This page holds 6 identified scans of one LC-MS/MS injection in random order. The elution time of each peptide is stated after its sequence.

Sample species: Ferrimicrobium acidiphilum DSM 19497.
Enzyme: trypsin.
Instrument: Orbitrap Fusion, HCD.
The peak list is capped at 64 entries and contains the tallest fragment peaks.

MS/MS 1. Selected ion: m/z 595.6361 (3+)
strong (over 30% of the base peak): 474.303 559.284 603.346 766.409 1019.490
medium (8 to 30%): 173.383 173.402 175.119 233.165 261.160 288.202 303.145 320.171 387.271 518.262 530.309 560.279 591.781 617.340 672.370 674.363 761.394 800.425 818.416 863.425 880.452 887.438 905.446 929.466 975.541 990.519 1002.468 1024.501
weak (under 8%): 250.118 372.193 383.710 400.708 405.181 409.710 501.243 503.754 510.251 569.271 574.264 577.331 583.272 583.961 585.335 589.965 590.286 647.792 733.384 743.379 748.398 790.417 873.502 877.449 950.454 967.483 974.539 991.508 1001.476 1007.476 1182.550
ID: YRPISGSGSNYESVLR, probability 99%
Ion assignments: 175.119: y1+ +R, 288.202: y2+ +L, 387.271: y3+ +V, 474.303: y4+ +S, 603.346: y5+ +E, 766.409: y6+ +Y, 383.710: y6++, 880.452: y7+ +N, 967.483: y8+ +S, 1024.501: y9+ +G, 320.171: b2+ +YR, 530.309: b4+ +PI, 617.340: b5+ +S, 674.363: b6+ +G, 761.394: b7+ +S, 818.416: b8+ +G, 409.710: b8++, 905.446: b9+ +S, 1019.490: b10+ +N, 510.251: b10++, 1182.550: b11+ +Y, 591.781: b11++, 585.335: y5-H2O+, 748.398: y6-H2O+, 863.425: y7-NH3+, 950.454: y8-NH3+, 1007.476: y9-NH3+, 503.754: y9-H2O++, 303.145: b2-NH3+, 743.379: b7-H2O+, 372.193: b7-H2O++, 400.708: b8-H2O++, 887.438: b9-H2O+, 1001.476: b10-H2O+, 1002.468: b10-NH3+, 501.243: b10-H2O++, 583.272: b11-NH3++, 647.792: b12-NH3++, 790.417: a8+, 877.449: a9+, 589.965: precursor-NH3+++
Eluted at 26.1 min

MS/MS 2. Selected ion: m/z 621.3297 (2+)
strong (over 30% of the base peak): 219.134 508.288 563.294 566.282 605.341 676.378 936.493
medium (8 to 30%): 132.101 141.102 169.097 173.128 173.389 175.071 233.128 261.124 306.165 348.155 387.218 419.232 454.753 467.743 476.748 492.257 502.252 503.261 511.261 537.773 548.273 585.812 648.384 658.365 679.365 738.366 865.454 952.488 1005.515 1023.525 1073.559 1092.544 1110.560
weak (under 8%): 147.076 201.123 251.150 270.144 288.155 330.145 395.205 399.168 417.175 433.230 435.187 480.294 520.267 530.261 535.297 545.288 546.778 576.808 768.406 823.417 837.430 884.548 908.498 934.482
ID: APGTVHIPYSSL, probability 99%
Ion assignments: 132.101: y1+ +L, 219.134: y2+ +S, 306.165: y3+ +S, 566.282: y5+ +PY, 679.365: y6+ +I, 1073.559: y10+, 585.812: y11++ +P, 169.097: b2+ +AP, 563.294: b6+, 676.378: b7+ +I, 387.218: b8++ +P, 936.493: b9+ +Y, 1023.525: b10+ +S, 1110.560: b11+ +S, 201.123: y2-H2O+, 288.155: y3-H2O+, 548.273: y5-H2O+, 576.808: y11-H2O++, 545.288: b6-H2O+, 658.365: b7-H2O+, 1005.515: b10-H2O+, 503.261: b10-H2O++, 1092.544: b11-H2O+, 546.778: b11-H2O++, 141.102: a2+, 535.297: a6+, 648.384: a7+, 908.498: a9+, 147.076: int SS-CO, 175.071: int SS, 233.128: int PY-CO, 251.150: int HI, 261.124: int PY, 330.145: int PYS-H2O, 348.155: int PYS, 395.205: int GTVH, 435.187: int PYSS, 492.257: int PGTVH, 605.341: int PGTVHI
Eluted at 31.9 min

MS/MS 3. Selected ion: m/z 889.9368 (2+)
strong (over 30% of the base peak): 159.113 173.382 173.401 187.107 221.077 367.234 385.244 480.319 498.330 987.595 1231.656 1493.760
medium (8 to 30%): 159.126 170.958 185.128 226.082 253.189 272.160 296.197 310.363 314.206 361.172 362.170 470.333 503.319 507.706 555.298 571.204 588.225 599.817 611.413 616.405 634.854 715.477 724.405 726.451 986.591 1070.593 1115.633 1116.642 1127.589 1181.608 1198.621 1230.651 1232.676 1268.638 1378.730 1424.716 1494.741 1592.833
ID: LALSLIDENTGASSSVSD, probability 99%
Ion assignments: 221.077: y2+ +SD, 185.128: b2+ +LA, 385.244: b4+ +LS, 498.330: b5+ +L, 611.413: b6+ +I, 726.451: b7+ +D, 1070.593: b10+ +ENT, 1127.589: b11+ +G, 1198.621: b12+ +A, 367.234: b4-H2O+, 480.319: b5-H2O+, 1181.608: b12-NH3+, 1268.638: b13-NH3+, 470.333: a5+, 272.160: int ALS, 296.197: int LSL-H2O, 314.206: int LSL, 361.172: int SSSV
Eluted at 38.3 min

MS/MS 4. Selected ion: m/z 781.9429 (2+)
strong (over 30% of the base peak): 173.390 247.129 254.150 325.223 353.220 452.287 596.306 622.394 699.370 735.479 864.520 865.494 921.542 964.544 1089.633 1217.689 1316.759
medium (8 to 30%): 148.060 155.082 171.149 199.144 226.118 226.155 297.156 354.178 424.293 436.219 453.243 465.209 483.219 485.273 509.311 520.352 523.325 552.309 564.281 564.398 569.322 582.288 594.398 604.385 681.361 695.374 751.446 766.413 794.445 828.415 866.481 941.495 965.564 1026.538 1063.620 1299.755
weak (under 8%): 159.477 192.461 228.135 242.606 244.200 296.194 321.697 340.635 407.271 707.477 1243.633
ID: GPVVVGIIEGPAQVVE, probability 99%
Ion assignments: 148.060: y1+ +E, 247.129: y2+ +V, 699.370: y7+, 828.415: y8+ +E, 941.495: y9+ +I, 155.082: b2+ +GP, 254.150: b3+ +V, 353.220: b4+ +V, 452.287: b5+ +V, 509.311: b6+ +G, 622.394: b7+ +I, 735.479: b8+ +I, 864.520: b9+ +E, 921.542: b10+ +G, 1089.633: b12+ +PA, 1217.689: b13+ +Q, 1316.759: b14+ +V, 681.361: y7-H2O+, 604.385: b7-H2O+, 226.155: a3+, 325.223: a4+, 424.293: a5+, 594.398: a7+, 171.149: int VV-CO, 199.144: int VV, 226.118: int GPA, 228.135: int QV, 297.156: int PAQ, 354.178: int GPAQ
Eluted at 41.5 min

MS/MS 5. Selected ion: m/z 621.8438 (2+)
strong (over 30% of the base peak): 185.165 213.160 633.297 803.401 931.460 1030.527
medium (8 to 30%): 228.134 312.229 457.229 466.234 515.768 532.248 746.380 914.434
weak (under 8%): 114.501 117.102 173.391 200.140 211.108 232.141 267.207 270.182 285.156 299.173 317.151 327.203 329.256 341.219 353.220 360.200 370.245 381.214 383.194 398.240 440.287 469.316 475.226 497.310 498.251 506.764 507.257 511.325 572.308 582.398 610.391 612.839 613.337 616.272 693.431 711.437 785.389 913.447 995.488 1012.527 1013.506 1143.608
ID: VIVQGLTGN(deam)QGR, probability 85%; alternatively VIVQGLTGNQ(deam)GR, probability 10%
Ion assignments under the best match: 232.141: y2+ +GR, 360.200: y3+ +Q, 475.226: y4+ +N(deam), 532.248: y5+ +G, 633.297: y6+ +T, 317.151: y6++, 746.380: y7+ +L, 803.401: y8+ +G, 931.460: y9+ +Q, 466.234: y9++, 1030.527: y10+ +V, 515.768: y10++, 1143.608: y11+ +I, 572.308: y11++, 213.160: b2+ +VI, 312.229: b3+ +V, 440.287: b4+ +Q, 497.310: b5+ +G, 610.391: b6+ +L, 711.437: b7+ +T, 616.272: y6-NH3+, 785.389: y8-H2O+, 913.447: y9-H2O+, 914.434: y9-NH3+, 457.229: y9-H2O++, 1013.506: y10-NH3+, 506.764: y10-H2O++, 507.257: y10-NH3++, 693.431: b7-H2O+, 185.165: a2+, 469.316: a5+, 582.398: a6+, 612.839: precursor-H2O++, 613.337: precursor-NH3++, 200.140: int VQ-CO, 228.134: int VQ, 285.156: int VQG, 299.173: int QGL, 341.219: int IVQ, 398.240: int IVQG
Eluted at 24.7 min

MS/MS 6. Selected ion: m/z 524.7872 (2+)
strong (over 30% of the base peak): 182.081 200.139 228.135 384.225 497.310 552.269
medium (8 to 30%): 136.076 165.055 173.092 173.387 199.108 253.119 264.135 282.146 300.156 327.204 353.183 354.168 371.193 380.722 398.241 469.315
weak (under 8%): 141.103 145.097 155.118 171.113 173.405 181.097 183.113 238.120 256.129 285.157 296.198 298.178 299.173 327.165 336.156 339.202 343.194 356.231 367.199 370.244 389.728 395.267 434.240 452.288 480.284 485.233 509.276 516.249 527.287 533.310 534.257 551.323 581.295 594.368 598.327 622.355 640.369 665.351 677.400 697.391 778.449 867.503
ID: NIVGIPTTAY, probability 99%
Ion assignments: 182.081: y1+ +Y, 253.119: y2+ +A, 354.168: y3+ +T, 552.269: y5+ +PT, 665.351: y6+ +I, 228.135: b2+ +NI, 327.204: b3+ +V, 384.225: b4+ +G, 497.310: b5+ +I, 594.368: b6+ +P, 867.503: b9+ +TTA, 336.156: y3-H2O+, 534.257: y5-H2O+, 367.199: b4-NH3+, 480.284: b5-NH3+, 677.400: b7-H2O+, 778.449: b8-H2O+, 200.139: a2+, 356.231: a4+, 469.315: a5+, 145.097: int TA-CO, 171.113: int GI, 173.092: int TA, 181.097: int PT-H2O, 199.108: int PT, 282.146: int PTT-H2O, 300.156: int PTT, 371.193: int PTTA, 136.076: Y immonium
Eluted at 36.5 min